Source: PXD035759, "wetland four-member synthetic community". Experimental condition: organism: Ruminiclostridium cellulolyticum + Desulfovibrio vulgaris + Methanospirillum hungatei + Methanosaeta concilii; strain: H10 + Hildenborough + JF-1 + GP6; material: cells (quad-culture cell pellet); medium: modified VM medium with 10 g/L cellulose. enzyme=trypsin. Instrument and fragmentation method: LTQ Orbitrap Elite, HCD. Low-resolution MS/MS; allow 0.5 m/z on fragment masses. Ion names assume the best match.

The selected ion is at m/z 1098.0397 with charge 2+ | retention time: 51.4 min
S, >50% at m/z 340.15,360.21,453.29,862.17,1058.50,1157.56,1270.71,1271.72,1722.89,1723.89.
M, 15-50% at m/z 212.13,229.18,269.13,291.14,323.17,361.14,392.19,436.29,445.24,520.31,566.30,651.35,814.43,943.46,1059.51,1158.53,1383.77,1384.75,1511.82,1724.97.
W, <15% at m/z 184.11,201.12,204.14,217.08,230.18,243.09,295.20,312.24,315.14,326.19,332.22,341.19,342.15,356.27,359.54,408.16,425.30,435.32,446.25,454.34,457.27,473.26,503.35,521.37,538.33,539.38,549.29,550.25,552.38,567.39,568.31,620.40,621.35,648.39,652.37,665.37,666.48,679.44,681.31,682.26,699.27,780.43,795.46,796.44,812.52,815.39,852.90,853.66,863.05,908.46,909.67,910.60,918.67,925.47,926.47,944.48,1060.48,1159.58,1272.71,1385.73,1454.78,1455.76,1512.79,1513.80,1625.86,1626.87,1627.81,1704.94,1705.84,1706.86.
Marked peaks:
204.14  y2 +GK
291.14  y3 +S
392.19  y4 +T
520.31  y5 +Q
651.35  y6 +M
814.43  y7 +Y
943.46  y8 +E
1058.50  y9 +D
1157.56  y10 +V
1270.71  y11 +I
1383.77  y12 +I
1454.78  y13 +A
1511.82  y14 +G
1625.86  y15 +N
1722.89  y16 +P
862.17  y16^2
918.67  y17^2 +L
229.18  b2 +LD
360.21  b3 +M
473.26  b4 +L
812.52  b8
503.35  y5-NH3
1704.94  y16-H2O
1705.84  y16-NH3
909.67  y17-H2O^2
212.13  b2-NH3
342.15  b3-H2O
552.38  b5-H2O
795.46  b8-NH3
908.46  b9-NH3
201.12  a2
332.22  a3
445.24  a4
925.47  b9 or y8-H2O
361.14  b3 M+1
521.37  y5 M+1
652.37  y6 M+1
815.39  y7 M+1
944.48  y8 M+1
1059.51  y9 M+1
1158.53  y10 M+1
1271.72  y11 M+1
1384.75  y12 M+1
1455.76  y13 M+1
1512.79  y14 M+1
1626.87  y15 M+1
1706.86  y16-NH3 M+1
1723.89  y16 M+1
Rank 1: LDMLPNGAIIVDEYMQTSGK (confidence 99%)
Monoisotopic mass: 2194.0650 Da; Intensity explained: 68%; Bonds covered: 17 of 19; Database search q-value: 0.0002; Protein: FAD-dependent pyridine nucleotide-disulphide oxidoreductase (Ccel_2483, B8I646); Position in protein: 254-273; Organism: Ruminiclostridium cellulolyticum